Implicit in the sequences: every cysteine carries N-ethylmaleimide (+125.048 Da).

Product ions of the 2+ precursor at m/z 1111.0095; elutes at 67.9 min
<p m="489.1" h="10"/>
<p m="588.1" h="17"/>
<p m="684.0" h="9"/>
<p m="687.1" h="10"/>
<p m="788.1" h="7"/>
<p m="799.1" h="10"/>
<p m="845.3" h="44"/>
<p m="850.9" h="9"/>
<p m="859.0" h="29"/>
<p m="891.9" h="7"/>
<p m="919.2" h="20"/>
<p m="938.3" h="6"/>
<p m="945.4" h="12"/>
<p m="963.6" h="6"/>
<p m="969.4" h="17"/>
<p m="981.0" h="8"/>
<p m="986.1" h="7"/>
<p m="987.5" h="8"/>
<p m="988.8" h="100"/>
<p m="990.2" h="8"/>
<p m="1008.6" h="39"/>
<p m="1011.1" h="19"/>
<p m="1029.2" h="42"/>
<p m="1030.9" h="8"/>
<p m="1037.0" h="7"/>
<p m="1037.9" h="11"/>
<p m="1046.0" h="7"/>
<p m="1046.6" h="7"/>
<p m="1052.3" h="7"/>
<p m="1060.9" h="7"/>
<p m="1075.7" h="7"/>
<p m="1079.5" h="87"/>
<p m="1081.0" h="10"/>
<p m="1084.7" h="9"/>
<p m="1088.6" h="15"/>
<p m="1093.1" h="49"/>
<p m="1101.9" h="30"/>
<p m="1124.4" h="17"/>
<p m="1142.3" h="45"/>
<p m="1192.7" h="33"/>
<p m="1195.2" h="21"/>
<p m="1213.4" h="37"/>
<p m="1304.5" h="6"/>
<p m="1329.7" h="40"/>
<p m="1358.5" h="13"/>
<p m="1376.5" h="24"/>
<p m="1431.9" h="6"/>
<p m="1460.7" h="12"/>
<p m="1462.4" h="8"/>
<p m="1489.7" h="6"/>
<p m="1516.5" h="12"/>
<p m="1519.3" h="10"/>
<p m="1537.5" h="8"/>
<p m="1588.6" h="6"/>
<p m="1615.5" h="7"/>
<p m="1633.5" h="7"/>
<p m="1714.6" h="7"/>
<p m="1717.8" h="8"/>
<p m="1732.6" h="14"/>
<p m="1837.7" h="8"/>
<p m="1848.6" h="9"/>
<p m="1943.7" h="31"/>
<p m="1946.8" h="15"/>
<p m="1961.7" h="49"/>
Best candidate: EDSGDEQMHIAYGTVVNDIK 0.99
Modifications: none | Molecular formula: C93H145N25O36S | Calculated mass: 2220.0005 Da | Precursor error: +1.8 ppm | Cleavages seen: 15 of 19 | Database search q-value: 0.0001 | Precursor neutral mass: 2220.004 Da | Residues the ladder does not order: G4-D5, G13-T14, N17-D18, I19-K20
Annotation:
  489.1 y4+
  588.1 y5+
  687.1 y6+
  845.3 y8+
  945.4 y17++
  988.8 y18++
  1008.6 y9+
  1011.1 b9-H2O+
  1029.2 b9+
  1046.6 y19++
  1079.5 y10+
  1101.9 prec-H2O++
  1124.4 b10-H2O+
  1142.3 b10+
  1192.7 y11+
  1195.2 b11-H2O+
  1213.4 b11+
  1329.7 y12+
  1358.5 b12-H2O+
  1376.5 b12+
  1460.7 y13+
  1516.5 b14-H2O+
  1588.6 y14+
  1615.5 b15-H2O+
  1633.5 b15+
  1714.6 b16-H2O+
  1717.8 y15+
  1732.6 b16+
  1943.7 b18-H2O+
  1961.7 b18+

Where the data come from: Enzyme used for proteolysis: trypsin. Instrument = Orbitrap Fusion Lumos; fragmentation = CID. Fragment m/z values are accurate only to about 0.5.